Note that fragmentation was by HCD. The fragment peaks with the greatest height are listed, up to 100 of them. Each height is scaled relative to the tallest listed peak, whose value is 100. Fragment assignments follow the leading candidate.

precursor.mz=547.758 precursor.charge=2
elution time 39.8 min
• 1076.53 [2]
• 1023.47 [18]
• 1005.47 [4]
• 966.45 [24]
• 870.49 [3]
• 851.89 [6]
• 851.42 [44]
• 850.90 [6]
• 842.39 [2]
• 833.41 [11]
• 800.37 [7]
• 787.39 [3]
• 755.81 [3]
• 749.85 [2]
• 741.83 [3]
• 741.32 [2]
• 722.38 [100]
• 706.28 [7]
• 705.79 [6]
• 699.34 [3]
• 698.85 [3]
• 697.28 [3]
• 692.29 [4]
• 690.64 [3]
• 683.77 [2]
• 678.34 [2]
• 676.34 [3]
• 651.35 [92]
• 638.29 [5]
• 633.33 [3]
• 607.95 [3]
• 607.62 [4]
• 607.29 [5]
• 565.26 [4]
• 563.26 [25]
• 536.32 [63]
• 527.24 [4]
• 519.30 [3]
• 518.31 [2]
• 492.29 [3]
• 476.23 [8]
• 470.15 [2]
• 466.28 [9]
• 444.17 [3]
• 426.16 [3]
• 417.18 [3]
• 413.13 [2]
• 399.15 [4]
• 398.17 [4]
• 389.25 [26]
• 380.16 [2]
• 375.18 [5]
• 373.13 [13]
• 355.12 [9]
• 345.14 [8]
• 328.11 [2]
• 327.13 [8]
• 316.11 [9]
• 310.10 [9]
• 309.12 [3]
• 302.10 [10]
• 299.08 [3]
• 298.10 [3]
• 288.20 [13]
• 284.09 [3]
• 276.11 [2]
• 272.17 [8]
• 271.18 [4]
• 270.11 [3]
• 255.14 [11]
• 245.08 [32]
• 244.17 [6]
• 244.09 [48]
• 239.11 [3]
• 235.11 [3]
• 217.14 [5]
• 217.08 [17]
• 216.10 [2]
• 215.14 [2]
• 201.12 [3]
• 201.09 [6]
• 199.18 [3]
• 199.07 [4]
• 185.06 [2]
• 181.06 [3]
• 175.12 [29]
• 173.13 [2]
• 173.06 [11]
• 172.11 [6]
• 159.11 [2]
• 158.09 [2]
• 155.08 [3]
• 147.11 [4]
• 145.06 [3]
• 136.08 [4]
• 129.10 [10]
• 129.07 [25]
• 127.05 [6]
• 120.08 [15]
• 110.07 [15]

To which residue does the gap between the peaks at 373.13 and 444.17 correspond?
A residue mass of 71.04, that of alanine (A), matches the observed gap of 71.04.

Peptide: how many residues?
The peptide has 10 residues.

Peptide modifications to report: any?
None.

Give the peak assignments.
120.08 -> immonium F, 129.07 -> b2, 145.06 -> int GD-CO, 158.09 -> y1-NH3, 173.06 -> int GD, 175.12 -> y1, 201.09 -> int EA, 215.14 -> int TL, 216.10 -> a3, 217.08 -> int DE-CO, 244.09 -> b3, 245.08 -> int DE, 271.18 -> y2-NH3, 284.09 -> int GDE-H2O, 288.20 -> y2, 298.10 -> int DEA-H2O, 302.10 -> int GDE, 316.11 -> int DEA, 345.14 -> a4, 355.12 -> b4-H2O, 373.13 -> b4, 389.25 -> y3, 426.16 -> b5-H2O, 444.17 -> b5, 518.31 -> y4-H2O, 536.32 -> y4, 633.33 -> y5-H2O, 651.35 -> y5, 722.38 -> y6, 833.41 -> y7-H2O, 851.42 -> y7, 966.45 -> y8, 1005.47 -> y9-H2O, 1023.47 -> y9

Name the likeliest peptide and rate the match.
AGDEADFTLR
ID confidence: 0.99

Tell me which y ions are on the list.
y1, y2, y3, y4, y5, y6, y7, y8 and y9.

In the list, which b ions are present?
b2, b3, b4 and b5.

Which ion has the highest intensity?
m/z 722.38 = y6; the last 6 residues (ADFTLR), charge 1+.

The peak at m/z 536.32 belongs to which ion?
m/z 536.32 is y4: the last 4 residues (FTLR), charge 1+.